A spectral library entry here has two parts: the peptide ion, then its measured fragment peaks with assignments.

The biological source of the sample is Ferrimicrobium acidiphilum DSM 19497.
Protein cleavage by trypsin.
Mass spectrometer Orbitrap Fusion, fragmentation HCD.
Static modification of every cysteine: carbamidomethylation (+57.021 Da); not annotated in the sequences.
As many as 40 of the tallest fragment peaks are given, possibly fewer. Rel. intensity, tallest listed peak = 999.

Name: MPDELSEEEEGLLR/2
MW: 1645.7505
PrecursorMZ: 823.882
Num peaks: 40
173.405 29
175.119 48 y1
181.097 22
201.105 51 a2
213.087 92 internal-PD
229.100 41 b2
245.077 24 internal-DE
288.203 28 y2
342.130 201 internal-PDE
344.127 86 b3
358.162 21 internal-DEL
401.287 20 y3
427.220 28
445.176 37 a4
455.215 154 internal-PDEL
458.309 84 y4
473.170 191 b4
510.255 39
542.255 20
558.261 93 a5
586.256 94 b5
587.354 90 y5
716.395 140 y6
749.360 83 y13-H2O^2
758.364 402 y13^2
799.880 36
800.368 21
814.881 113 prec-H2O^2
845.438 219 y7
931.381 20 b8
956.470 36 y8-H2O
974.481 289 y8
1043.501 61 y9-H2O
1061.513 999 y9
1174.596 393 y10
1285.637 36 y11-H2O
1303.640 191 y11
1400.665 21 y12-H2O
1418.667 356 y12
1515.721 168 y13
P(correct): 99%

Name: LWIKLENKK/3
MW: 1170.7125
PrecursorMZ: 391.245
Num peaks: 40
129.093 75
129.102 890 y1-H2O
130.086 90 y1-NH3
132.081 63
141.102 588
147.112 172 y1
149.023 885
159.092 377 Imm-W
167.033 293
170.061 73
173.383 73
187.086 192
200.144 107
226.119 71
242.186 88 internal-IK
243.146 177 internal-NK
255.150 150
272.176 912 a2
275.209 63 y2
300.171 219 b2
344.635 61
371.241 71 y3-H2O
371.728 118 y6-NH3^2
373.494 68
380.241 351 y6^2
386.242 75
389.251 165 y3
436.783 624 y7^2
485.273 114 internal-KLEN
500.284 109 y4-H2O
518.293 135 y4
521.307 140 y8-NH3^2
529.823 746 y8^2
613.370 173 y5-H2O
631.379 999 y5
726.457 87
742.458 110
759.475 984 y6
872.563 253 y7
912.545 79
P(correct): 99%

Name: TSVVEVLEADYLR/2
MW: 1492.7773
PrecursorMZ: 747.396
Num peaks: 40
171.076 42 b2-H2O
173.405 147
189.088 94 b2
199.144 36 internal-VV
229.119 79 internal-VE
270.145 356 b3-H2O
288.156 243 b3
288.203 41 y2
328.186 76 internal-VVE
359.228 57 a4
362.205 31
387.224 118 b4
397.204 44
451.266 136 y3
480.243 42
498.256 124 b5-H2O
502.053 33
516.267 139 b5
566.292 112 y4
579.315 39
597.327 115 b6-H2O
611.090 33
615.334 96 b6
622.122 31
637.331 294 y5
638.323 35
706.367 75
710.403 42 b7-H2O
720.869 38
766.374 611 y6
805.432 57
879.458 978 y7
934.468 35
978.524 665 y8
1005.516 85
1089.557 80 y9-H2O
1107.568 999 y9
1206.636 648 y10
1305.704 89 y11
1372.019 36
P(correct): 99%

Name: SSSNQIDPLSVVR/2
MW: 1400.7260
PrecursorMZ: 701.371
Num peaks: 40
175.071 53 b2
175.119 61 y1
202.082 37 internal-SN
226.083 25
243.108 48 internal-NQ
244.093 40 b3-H2O
259.075 23
274.188 42 y2
313.115 36
330.141 67 internal-SNQ
358.136 38 b4-H2O
373.256 38 y3
376.147 52 b4
393.173 39
460.288 83 y4
469.170 36
486.196 30 b5-H2O
487.180 89 b5-NH3
502.162 26
504.206 127 b5
504.797 28 y9-H2O^2
553.304 30
572.271 38
573.373 23 y5
583.396 23
599.281 23 b6-H2O
600.265 34 b6-NH3
617.290 41 b6
670.426 999 y6
692.858 23 prec-NH3^2
769.494 71
785.453 761 y7
898.537 524 y8
908.522 25
996.620 39
1009.571 52 y9-NH3
1026.595 158 y9
1125.660 30
1140.636 44 y10
1227.668 39 y11
P(correct): 99%

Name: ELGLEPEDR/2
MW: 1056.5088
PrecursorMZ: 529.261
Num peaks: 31
102.055 34 a1
104.548 17
112.684 18
115.752 19
127.651 18
129.102 36
143.117 76 internal-LG-CO
152.672 23
171.112 42 internal-LG
173.388 135
173.406 58
175.118 97 y1
185.165 34
197.128 87
215.139 338 a2
225.123 93 b2-H2O
243.133 125 b2
282.144 31 b3-H2O
290.145 80 y2
300.155 97 b3
327.645 28
367.233 177
395.228 54 b4-H2O
516.241 999 y4
627.277 106 y5-H2O
628.272 51
645.283 473 y5
717.365 129
758.367 52 y6
789.424 35
815.390 658 y7
P(correct): 99%